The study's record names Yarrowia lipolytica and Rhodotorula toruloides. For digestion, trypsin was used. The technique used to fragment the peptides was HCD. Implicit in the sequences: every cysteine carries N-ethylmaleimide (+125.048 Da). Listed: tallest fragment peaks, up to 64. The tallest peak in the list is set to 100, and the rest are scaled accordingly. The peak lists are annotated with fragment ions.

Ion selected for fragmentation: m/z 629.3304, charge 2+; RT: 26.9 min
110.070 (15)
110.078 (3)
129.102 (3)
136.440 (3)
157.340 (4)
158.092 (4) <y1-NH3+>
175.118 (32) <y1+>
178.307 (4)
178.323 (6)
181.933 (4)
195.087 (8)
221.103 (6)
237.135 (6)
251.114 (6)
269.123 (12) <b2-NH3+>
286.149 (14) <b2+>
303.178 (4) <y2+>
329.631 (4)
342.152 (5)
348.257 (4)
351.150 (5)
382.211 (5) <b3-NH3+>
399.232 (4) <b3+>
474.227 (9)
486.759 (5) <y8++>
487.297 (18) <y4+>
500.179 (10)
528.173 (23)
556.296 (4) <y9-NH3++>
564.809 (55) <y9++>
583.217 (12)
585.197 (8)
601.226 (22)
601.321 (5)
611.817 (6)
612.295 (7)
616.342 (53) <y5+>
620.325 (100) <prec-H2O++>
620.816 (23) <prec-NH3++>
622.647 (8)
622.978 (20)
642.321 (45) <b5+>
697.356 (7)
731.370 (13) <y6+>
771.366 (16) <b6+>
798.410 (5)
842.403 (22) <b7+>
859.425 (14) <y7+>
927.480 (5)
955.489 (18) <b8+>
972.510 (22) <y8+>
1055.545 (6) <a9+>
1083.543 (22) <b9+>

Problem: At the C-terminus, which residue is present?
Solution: It is arginine (R).

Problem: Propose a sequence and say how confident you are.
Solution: ERLQDEALQR - confident

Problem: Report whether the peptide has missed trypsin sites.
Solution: The chain stayed uncut after R2, which makes 1.